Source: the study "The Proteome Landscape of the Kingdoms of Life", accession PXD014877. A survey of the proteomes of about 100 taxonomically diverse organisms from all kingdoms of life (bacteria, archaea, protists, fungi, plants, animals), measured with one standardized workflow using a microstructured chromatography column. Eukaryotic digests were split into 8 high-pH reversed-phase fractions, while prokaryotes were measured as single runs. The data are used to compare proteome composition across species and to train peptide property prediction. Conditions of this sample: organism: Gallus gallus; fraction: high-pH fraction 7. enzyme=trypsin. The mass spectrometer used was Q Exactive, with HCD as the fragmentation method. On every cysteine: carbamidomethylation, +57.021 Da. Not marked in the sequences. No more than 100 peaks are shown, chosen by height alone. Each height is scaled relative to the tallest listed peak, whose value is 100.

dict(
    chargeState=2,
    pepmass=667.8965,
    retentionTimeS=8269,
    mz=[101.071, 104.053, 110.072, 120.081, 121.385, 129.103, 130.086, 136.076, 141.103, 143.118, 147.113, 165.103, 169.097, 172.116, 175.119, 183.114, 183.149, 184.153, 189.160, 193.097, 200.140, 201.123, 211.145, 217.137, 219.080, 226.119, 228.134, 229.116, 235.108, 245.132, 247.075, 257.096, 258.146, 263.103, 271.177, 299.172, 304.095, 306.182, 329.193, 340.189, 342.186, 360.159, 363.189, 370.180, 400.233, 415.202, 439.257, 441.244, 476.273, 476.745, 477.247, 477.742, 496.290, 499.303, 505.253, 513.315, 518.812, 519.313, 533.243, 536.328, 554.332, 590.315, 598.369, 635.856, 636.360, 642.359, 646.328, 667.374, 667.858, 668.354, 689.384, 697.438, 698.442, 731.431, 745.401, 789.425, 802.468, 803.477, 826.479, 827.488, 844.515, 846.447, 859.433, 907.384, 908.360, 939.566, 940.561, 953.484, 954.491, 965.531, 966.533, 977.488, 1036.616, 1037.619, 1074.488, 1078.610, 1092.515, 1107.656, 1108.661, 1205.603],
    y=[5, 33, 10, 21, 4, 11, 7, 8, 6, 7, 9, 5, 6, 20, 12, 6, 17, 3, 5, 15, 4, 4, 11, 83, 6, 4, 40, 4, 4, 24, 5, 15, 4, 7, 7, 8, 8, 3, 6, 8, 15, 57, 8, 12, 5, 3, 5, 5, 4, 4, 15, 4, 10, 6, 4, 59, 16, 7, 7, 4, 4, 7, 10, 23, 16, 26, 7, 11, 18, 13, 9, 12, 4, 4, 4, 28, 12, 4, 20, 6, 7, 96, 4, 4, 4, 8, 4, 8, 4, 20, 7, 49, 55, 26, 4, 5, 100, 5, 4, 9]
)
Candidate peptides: {"AGVAPLEVVVAGPR": "99%"}
Mods: none
Mass error: +5.0 ppm
Matched intensity: 20%
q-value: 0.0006
Residues whose order the peaks leave open: A1-V3, G12-P13
Peak labels: 101.071 -> a2, 175.119 -> y1, 200.140 -> a3, 228.134 -> b3, 271.177 -> a4, 299.172 -> b4, 329.193 -> y3, 400.233 -> y4, 499.303 -> y5, 518.812 -> y10++, 519.313 -> y10++ isotope, 554.332 -> y11++, 598.369 -> y6, 697.438 -> y7, 698.442 -> y7 isotope, 826.479 -> y8, 827.488 -> y8 isotope, 939.566 -> y9, 940.561 -> y9 isotope, 1036.616 -> y10, 1037.619 -> y10 isotope, 1107.656 -> y11, 1108.661 -> y11 isotope